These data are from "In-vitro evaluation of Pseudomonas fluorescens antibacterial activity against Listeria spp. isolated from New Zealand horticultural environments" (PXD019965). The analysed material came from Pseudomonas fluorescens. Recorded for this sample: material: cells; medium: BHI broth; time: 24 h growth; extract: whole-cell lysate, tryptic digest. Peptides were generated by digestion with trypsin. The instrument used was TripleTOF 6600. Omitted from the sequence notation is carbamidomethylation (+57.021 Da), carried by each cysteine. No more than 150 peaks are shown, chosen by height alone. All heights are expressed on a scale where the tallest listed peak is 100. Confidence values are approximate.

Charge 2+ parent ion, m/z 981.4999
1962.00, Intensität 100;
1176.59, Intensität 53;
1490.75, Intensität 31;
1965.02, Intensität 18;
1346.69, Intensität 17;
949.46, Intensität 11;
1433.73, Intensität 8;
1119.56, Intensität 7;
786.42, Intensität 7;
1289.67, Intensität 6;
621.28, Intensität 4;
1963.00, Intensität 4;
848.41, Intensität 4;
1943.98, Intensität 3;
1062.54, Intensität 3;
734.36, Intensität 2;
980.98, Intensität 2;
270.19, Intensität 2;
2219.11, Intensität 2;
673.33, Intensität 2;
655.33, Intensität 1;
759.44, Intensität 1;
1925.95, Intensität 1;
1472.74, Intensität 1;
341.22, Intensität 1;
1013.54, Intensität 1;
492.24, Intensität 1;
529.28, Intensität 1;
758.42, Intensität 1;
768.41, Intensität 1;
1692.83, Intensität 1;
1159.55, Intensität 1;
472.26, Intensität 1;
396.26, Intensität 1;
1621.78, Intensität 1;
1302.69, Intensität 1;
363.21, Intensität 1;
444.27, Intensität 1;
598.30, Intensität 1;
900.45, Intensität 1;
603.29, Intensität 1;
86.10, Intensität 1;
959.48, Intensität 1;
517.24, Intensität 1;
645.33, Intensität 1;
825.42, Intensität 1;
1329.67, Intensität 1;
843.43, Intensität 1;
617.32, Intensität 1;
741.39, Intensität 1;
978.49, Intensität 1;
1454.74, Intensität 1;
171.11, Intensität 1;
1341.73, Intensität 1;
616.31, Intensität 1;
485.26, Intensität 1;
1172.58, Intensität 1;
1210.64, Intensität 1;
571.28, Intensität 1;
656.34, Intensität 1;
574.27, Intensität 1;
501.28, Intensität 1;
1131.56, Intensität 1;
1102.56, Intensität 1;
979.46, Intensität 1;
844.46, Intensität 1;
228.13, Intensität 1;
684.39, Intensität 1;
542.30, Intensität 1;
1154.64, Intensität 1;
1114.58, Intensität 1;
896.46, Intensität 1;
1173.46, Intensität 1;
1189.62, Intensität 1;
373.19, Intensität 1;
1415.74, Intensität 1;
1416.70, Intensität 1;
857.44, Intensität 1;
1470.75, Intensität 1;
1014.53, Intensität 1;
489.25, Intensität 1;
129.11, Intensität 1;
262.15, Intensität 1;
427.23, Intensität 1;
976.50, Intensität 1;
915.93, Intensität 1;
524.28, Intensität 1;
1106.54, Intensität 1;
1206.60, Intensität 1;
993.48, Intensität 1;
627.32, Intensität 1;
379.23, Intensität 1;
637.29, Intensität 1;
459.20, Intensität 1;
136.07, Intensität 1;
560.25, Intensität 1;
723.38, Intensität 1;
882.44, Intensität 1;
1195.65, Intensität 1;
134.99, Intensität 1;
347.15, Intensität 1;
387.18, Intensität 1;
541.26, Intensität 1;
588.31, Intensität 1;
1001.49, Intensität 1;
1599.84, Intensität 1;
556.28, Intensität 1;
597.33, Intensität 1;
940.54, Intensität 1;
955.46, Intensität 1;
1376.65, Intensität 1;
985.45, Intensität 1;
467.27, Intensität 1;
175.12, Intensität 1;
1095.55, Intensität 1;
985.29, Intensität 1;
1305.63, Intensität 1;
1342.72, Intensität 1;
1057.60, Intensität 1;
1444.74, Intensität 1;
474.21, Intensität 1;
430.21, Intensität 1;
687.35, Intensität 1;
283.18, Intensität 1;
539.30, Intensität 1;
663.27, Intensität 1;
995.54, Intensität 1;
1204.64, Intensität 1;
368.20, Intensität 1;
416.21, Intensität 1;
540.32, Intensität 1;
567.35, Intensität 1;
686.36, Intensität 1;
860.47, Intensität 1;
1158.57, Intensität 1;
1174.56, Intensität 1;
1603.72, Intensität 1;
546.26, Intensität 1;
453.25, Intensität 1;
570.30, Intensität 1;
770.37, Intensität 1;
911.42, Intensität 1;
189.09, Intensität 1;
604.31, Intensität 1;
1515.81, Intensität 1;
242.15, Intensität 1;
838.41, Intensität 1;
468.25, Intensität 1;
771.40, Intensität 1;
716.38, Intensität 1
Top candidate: IGVAMGSGIGGLTNIEETSR - very high
PTMs: none; Elemental formula: C81H140N24O30S; Precursor mass error: -1.8 ppm; Intensity explained: 81%; Bond coverage: 17 of 19; Order taken from the database: I1-G2, E17-T18
Assigned peaks:
imm L/I	86.10
b2	171.11
y1	175.12
internal NI	228.13
y2	262.15
b4	341.22
a5	444.27
b5	472.26
y4	492.24
b6	529.28
a7	588.31
b7-H2O	598.30
b7	616.31
y5	621.28
y12++	645.33
b8-H2O	655.33
b8-H2O iso1	656.34
b8	673.33
y6	734.36
b9-H2O	768.41
b9	786.42
b10-H2O	825.42
y17-NH3++	838.41
b10	843.43
y7	848.41
b11-H2O	882.44
y18++	896.46
b11	900.45
y8	949.46
b12-H2O	995.54
b12	1013.54
y9	1062.54
b13	1114.58
y10	1119.56
y11-H2O	1158.57
y11-NH3	1159.55
y11	1176.59
b14-H2O	1210.64
y12	1289.67
y13-NH3	1329.67
b15	1341.73
b15 iso1	1342.72
y13	1346.69
y14-NH3	1416.70
y14	1433.73
b16	1470.75
y15-H2O	1472.74
y15	1490.75
y16	1621.78
y17	1692.83
prec	1962.00
prec iso1	1963.00